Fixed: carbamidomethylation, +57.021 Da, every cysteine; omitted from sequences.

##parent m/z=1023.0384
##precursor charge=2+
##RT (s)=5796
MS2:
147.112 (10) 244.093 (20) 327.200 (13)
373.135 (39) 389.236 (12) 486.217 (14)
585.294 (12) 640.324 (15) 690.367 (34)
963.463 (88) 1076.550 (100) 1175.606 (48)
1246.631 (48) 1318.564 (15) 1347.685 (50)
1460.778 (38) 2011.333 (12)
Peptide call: IVNEELTAVLGSETAEIEK
Match confidence: firm
Chemical formula: C88H149N21O34; Precursor mass error: +2.3 ppm; Matched intensity: 93%; Bond coverage: 10 of 18; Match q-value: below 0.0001; From protein: Signal recognition particle protein (ffh, Q54431); Protein positions: 78-96; Protein's organism: Streptococcus mutans
Assignments: 1076.550 (y10); 963.463 (y9); 1347.685 (y13); 1246.631 (y12); 1175.606 (y11); 373.135 (int(NEE)); 1460.778 (y14); 690.367 (y6); 244.093 (int(NE)); 486.217 (int(NEEL)); 327.200 (b3); 585.294 (b5); 389.236 (y3); 147.112 (y1)

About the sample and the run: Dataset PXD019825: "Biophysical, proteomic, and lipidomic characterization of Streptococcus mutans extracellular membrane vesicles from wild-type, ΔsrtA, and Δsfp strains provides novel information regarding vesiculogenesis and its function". In terms of species, the sample is from Streptococcus mutans serotype C. Sample details: material: cytoplasmic membrane; medium: Terleckyj defined medium; genotype: sfp deletion. Proteolysis was carried out with trypsin. Instrument | Q Exactive HF.